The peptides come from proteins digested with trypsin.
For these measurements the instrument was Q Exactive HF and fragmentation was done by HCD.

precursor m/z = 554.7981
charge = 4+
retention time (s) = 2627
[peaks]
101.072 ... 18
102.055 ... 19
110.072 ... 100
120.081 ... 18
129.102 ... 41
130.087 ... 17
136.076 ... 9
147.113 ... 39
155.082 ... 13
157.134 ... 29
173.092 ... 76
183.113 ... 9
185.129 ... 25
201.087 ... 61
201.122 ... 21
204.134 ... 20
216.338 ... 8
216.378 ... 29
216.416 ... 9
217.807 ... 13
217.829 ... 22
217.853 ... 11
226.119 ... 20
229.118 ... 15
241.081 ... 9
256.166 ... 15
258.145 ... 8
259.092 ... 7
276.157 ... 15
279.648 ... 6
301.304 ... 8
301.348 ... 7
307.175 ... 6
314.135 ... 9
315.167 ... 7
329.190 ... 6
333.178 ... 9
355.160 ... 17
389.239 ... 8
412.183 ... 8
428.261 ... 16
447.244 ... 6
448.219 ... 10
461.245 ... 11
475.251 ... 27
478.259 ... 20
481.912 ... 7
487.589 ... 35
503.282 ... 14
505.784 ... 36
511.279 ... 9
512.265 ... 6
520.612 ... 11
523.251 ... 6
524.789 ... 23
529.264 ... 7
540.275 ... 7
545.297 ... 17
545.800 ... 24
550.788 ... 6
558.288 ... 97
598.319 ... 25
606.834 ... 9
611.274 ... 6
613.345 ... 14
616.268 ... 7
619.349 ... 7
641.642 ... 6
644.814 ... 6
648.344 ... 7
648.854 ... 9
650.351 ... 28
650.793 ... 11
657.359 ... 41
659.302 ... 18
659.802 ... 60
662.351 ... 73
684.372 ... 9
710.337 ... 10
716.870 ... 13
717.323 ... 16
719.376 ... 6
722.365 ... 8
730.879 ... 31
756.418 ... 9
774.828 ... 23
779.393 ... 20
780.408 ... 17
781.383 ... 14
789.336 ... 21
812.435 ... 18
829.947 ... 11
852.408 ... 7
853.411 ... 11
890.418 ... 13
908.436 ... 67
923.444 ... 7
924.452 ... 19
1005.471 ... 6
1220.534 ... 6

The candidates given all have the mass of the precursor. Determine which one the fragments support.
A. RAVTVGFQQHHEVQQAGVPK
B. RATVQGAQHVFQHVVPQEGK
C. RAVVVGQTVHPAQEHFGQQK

Final answer: B, RATVQGAQHVFQHVVPQEGK. How many b and y ions match? 3 for A, 24 for B and 1 for C.

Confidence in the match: 0.99
Peak annotations:
Q immonium: 101.072
E immonium: 102.055
H immonium: 110.072
F immonium: 120.081
y1-H2O+: 129.102
y1-NH3+: 130.087
y1+: 147.113
y2+: 204.134
y5++: 279.648
b6++: 307.175
y3-H2O+: 315.167
b3+: 329.190
y3+: 333.178
internal PQE: 355.160
internal PQEG: 412.183
b4+: 428.261
y8++: 447.244
b9++: 475.251
b13+++: 487.589
y9++: 511.279
internal QHVF: 512.265
b14+++: 520.612
b10++: 524.789
y5-H2O+: 540.275
y5+: 558.288
b11++: 598.319
b6+: 613.345
y6+: 657.359
b12++: 662.351
b7+: 684.372
b13-NH3++: 722.365
b13++: 730.879
y7+: 756.418
b14++: 780.408
b8+: 812.435
b15++: 829.947